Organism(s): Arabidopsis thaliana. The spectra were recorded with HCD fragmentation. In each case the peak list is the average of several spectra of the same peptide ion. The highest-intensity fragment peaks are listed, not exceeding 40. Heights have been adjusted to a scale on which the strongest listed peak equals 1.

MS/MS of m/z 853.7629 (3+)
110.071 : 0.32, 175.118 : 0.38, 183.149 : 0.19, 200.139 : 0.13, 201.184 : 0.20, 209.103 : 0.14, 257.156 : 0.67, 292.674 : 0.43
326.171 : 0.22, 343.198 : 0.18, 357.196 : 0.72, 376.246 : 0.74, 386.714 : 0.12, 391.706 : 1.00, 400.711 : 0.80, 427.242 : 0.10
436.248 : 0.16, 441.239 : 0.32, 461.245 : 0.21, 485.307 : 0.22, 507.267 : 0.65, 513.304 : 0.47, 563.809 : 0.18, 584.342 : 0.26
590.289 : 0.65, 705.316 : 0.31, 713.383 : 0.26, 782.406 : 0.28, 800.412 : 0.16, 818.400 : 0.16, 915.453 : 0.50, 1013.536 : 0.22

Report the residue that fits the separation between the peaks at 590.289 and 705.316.
Difference 115.027, in line with aspartate (D) (residue mass 115.027).

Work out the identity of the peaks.
175.118 y1 +R, 461.245 y4 +NTA, 590.289 y5 +E, 705.316 y6 +D, 818.400 y7 +L, 915.453 y8 +P, 376.246 b1 +[+304.2054]-A, 513.304 b2 +H, 257.156 b2²⁺, 584.342 b3 +A, 292.674 b3²⁺, 713.383 b4 +E, 357.196 b4²⁺, 800.412 b5 +S, 400.711 b5²⁺, 1013.536 b7 +VN, 507.267 b7²⁺, 563.809 b8²⁺ +L, 782.406 b5-H2O, 391.706 b5-H2O²⁺, 441.239 b6-H2O²⁺, 485.307 a2, 209.103 int. HA, 326.171 int. PLD, 110.071 imm(H)

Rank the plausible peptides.
[+304.2054]-AHAESVNLQFENPLDENTAR (99%)

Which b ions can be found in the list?
b1, b2, b3, b4, b5, b7 and b8.